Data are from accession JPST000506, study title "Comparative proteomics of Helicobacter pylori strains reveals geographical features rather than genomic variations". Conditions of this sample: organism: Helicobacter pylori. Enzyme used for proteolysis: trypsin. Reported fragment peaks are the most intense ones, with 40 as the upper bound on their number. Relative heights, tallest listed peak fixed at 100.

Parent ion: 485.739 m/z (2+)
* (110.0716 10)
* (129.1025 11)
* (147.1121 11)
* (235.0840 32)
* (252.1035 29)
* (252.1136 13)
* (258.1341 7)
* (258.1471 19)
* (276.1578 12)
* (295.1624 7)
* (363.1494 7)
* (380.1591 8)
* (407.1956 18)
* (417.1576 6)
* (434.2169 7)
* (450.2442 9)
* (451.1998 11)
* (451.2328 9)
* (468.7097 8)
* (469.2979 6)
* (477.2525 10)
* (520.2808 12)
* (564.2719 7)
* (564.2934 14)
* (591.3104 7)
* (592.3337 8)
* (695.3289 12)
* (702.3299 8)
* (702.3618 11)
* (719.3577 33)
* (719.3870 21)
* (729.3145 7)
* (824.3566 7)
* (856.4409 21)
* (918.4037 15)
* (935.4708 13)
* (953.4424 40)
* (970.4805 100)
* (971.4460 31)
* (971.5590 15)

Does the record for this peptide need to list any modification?
No, nothing to report.

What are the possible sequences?
1. NHQAIMEK, confident, 99%

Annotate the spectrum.
imm H = 110.07, y_1-18 = 129.10, y_1 = 147.11, b_2-17 = 235.08, b_2 = 252.11, y_2-18 = 258.15, y_2 = 276.16, y_3 = 407.20, HQAI internal = 450.24, b_4 = 451.20, y_4 = 520.28, b_5 = 564.29, y_5 = 591.31, b_6 = 695.33, y_6-17 = 702.36, y_6 = 719.39, b_7 = 824.36, y_7 = 856.44, parent = 970.48

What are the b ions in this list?
b2, b4, b5, b6 and b7.

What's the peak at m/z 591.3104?
The ion y_5 accounts for m/z 591.3104: the last 5 residues (AIMEK), charge 1+.

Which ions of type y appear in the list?
y1, y2, y3, y4, y5, y6 and y7.